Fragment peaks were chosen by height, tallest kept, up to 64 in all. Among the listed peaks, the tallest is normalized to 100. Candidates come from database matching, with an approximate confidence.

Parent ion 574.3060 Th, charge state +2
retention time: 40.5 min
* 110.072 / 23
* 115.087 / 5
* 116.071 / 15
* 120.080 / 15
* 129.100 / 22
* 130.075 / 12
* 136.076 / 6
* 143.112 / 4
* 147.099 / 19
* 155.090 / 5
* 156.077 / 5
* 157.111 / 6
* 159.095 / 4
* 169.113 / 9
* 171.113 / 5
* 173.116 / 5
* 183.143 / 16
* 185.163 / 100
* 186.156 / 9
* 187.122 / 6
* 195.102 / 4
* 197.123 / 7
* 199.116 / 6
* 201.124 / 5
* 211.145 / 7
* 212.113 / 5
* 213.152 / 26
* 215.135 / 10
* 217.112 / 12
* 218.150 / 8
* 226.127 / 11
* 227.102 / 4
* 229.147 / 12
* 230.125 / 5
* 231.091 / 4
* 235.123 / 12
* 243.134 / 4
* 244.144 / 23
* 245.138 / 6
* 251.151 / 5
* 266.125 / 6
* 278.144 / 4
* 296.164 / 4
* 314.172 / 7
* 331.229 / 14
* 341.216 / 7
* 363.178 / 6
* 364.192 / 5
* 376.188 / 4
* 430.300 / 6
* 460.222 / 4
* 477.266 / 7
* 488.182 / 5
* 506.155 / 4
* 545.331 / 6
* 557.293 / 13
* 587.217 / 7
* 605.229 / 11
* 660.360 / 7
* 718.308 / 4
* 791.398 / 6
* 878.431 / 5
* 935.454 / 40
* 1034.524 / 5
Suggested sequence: LVGSMDDVIAK
Confidence in the match: 99%
Could also be: n/a
Error: +1.7 ppm; Share of listed intensity explained: 29%
Annotated peaks:
mz,ion
185.163,a2
935.454,y9
218.150,y2
660.360,y6
545.331,y5
430.300,y4
791.398,y7
1034.524,y10
878.431,y8
201.124,y2-NH3
718.308,b7

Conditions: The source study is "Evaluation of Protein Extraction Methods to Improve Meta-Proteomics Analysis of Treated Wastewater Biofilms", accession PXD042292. The digestion used trypsin. Acquisition instrument: Q Exactive HF.